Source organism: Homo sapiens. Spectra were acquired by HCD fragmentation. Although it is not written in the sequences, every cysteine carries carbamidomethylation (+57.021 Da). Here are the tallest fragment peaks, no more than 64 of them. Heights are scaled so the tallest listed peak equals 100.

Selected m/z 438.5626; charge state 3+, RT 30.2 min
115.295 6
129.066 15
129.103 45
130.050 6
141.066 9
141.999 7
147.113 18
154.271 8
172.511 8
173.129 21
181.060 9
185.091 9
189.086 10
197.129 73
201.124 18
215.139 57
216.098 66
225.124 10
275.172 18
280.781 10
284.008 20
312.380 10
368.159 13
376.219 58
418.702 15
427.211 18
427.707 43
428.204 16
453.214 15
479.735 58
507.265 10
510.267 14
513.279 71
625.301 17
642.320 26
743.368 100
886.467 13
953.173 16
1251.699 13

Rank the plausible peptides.
ELLSQTEHTGAK, confident

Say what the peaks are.
743.368 is y7, 513.279 is y5, 216.098 is int. SQ, 479.735 is y9^2, 376.219 is y4, 215.139 is a2, 129.103 is y1-18, 427.707 is y8-17^2, 642.320 is y6, 427.211 is y8-18^2, 147.113 is y1, 275.172 is y3, 201.124 is y2-17, 625.301 is y6-17, 129.066 is int. GA, 368.159 is int. TEH, 225.124 is b2-18

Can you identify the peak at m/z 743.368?
The ion y7 accounts for m/z 743.368: the last 7 residues (TEHTGAK), charge 1+.

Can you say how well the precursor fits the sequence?
The calculated m/z is 438.5614, so the error is +2.8 ppm.

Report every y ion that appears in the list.
y1, y3, y4, y5, y6, y7 and y9.

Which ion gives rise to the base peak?
Ion y7 is the peak at m/z 743.368: the last 7 residues (TEHTGAK), charge 1+.